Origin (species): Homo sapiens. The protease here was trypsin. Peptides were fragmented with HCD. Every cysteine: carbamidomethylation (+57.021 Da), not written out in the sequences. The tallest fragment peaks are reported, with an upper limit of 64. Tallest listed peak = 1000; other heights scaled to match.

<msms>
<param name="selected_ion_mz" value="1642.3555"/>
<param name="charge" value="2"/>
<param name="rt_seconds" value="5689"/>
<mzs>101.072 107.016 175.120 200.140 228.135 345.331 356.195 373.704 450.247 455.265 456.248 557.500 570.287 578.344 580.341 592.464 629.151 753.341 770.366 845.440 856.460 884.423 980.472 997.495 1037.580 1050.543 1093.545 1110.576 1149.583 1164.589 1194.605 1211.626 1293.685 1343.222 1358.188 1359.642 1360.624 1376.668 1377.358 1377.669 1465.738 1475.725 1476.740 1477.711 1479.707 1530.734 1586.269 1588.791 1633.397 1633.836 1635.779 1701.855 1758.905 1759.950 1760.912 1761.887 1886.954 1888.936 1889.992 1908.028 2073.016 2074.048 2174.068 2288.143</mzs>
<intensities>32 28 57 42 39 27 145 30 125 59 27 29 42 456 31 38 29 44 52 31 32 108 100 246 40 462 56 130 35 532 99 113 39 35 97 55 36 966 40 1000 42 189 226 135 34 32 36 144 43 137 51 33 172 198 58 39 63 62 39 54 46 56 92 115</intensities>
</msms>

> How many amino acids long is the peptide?
Residue count: 29.

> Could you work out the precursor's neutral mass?
It is 3282.696 Da, since (m/z − 1.00728) × 2 gives that value.

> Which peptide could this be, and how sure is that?
NIQVDEANLLTWQGLIVPDNPPYDKGAFR (confidence 99%)

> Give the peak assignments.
{"imm Q": 101.07, "y1": 175.12, "a2": 200.14, "b2": 228.14, "b3": 356.20, "y4": 450.25, "b4": 455.27, "internal IQVD": 456.25, "b5": 570.29, "y5": 578.34, "b7-17": 753.34, "b7": 770.37, "b8": 884.42, "b9-17": 980.47, "b9": 997.50, "y9": 1050.54, "b10-17": 1093.55, "b10": 1110.58, "y10": 1164.59, "b11-17": 1194.61, "b11": 1211.63, "y12-17": 1359.64, "y12": 1376.67, "y12 M+1": 1377.67, "y13": 1475.73, "y13 M+1": 1476.74, "y14": 1588.79, "precursor-17^2": 1633.84, "y16": 1758.91, "y17": 1886.95, "b17-18": 1889.99, "b17": 1908.03, "y18": 2073.02, "y19": 2174.07}